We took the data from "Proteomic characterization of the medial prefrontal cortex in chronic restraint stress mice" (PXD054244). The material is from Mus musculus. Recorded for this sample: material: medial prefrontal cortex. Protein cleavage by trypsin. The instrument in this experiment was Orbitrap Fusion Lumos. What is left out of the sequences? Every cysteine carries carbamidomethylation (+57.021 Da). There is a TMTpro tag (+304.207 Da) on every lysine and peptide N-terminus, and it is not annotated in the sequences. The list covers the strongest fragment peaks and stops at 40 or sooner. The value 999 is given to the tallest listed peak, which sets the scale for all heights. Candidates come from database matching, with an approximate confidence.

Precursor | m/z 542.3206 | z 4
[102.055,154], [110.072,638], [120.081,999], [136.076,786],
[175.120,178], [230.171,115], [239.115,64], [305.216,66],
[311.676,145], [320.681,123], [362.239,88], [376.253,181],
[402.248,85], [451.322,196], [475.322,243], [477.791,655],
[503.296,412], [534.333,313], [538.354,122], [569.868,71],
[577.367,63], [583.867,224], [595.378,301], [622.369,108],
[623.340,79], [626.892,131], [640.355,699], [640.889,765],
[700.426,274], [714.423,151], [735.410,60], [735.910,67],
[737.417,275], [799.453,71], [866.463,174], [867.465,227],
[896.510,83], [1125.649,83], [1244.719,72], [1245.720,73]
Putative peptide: APIRPDIVNFVHTNLR [0.99]
PTMs: only the fixed ones; Bonds covered: 10 of 15; Species: Mus musculus; Neutral mass: 2165.253 Da; Order not fixed by the main ion series: P2-D6, N14-L15
Fragment ions: [(110.072, "H immonium"), (120.081, "F immonium"), (175.120, "y1"), (239.115, "HT internal"), (305.216, "cleaved tag"), (311.676, "y5-H2O(2+)"), (320.681, "y5(2+)"), (376.253, "b1"), (402.248, "y3"), (477.791, "b6(2+)"), (503.296, "y4"), (534.333, "b7(2+)"), (583.867, "b8(2+)"), (640.355, "y5"), (640.889, "b9(2+)"), (714.423, "b10(2+)")]